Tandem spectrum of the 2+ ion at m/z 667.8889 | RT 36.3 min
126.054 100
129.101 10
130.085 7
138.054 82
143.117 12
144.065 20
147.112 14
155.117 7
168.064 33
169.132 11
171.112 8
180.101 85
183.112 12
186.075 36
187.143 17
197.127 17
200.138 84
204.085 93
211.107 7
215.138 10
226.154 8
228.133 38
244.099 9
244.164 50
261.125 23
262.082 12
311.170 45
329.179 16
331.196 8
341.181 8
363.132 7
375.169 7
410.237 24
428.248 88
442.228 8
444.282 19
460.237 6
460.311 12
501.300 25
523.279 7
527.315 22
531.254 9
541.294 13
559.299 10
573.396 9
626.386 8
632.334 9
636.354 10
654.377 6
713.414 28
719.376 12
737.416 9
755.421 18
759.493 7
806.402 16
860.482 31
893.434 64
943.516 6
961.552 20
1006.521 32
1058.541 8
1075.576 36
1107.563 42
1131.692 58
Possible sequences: {"VATTSVITIVK with O-linked sugar of composition HexNAc1 (+203.079 Da) (unlocalised)": "probable, 90%"}
Neutral mass: 1333.763 Da
Assignments: 129.101 (y(1)-H2O) | 130.085 (y(1)-NH3) | 138.054 (oxonium HexNAc fragment) | 143.117 (a(2)) | 144.065 (oxonium HexNAc fragment) | 147.112 (y(1)) | 168.064 (oxonium HexNAc-2H2O) | 171.112 (b(2)) | 186.075 (oxonium HexNAc-H2O) | 204.085 (oxonium HexNAc) | 244.164 (a(3)) | 442.228 (b(5)-H2O) | 460.237 (b(5)) | 460.311 (y(4)) | 541.294 (b(6)-H2O) | 559.299 (b(6)) | 573.396 (y(5)) | 654.377 (b(7)-H2O) | 755.421 (b(8)-H2O) | 759.493 (y(7)) | 1131.692 (Y0)

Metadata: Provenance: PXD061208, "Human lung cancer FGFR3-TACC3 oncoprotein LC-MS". Derived from Homo sapiens. Experimental condition: strain: A549; material: cell lysate immunoprecipitate; extract: anti-FLAG immunoprecipitation. Protein cleavage by trypsin. Instrument and fragmentation method: Orbitrap Exploris 480, HCD.